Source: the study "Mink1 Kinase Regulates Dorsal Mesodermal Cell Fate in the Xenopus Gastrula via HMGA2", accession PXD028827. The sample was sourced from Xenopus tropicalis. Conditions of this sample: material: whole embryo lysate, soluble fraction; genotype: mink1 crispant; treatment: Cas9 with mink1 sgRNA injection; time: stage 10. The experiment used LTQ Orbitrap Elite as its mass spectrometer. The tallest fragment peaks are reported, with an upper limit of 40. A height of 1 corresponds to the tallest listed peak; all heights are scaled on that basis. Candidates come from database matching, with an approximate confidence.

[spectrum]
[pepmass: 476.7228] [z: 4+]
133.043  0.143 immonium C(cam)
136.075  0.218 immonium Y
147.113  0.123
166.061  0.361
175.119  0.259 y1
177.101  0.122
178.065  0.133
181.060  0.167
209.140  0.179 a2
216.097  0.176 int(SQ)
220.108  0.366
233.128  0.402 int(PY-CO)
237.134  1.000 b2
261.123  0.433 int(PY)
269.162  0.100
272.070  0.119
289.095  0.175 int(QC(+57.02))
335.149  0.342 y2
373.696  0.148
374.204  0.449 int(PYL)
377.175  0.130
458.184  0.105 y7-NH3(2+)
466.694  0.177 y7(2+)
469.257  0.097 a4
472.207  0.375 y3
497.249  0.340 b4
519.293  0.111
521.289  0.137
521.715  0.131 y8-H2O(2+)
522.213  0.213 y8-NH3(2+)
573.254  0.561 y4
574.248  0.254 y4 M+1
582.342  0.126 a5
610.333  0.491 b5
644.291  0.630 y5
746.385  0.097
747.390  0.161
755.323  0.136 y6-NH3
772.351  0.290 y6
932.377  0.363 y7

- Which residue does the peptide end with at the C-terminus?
  Arginine, i.e. R.

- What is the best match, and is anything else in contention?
  VHPYLFSQC(+57.02)QATHC(+57.02)R 99%

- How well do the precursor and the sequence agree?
  The expected m/z is 476.7227, making the error +0.2 ppm.

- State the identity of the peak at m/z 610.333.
  m/z 610.333 corresponds to b5, i.e. the first 5 residues (VHPYL), charge 1+.

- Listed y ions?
  y1, y2, y3, y4, y5, y6 and y7.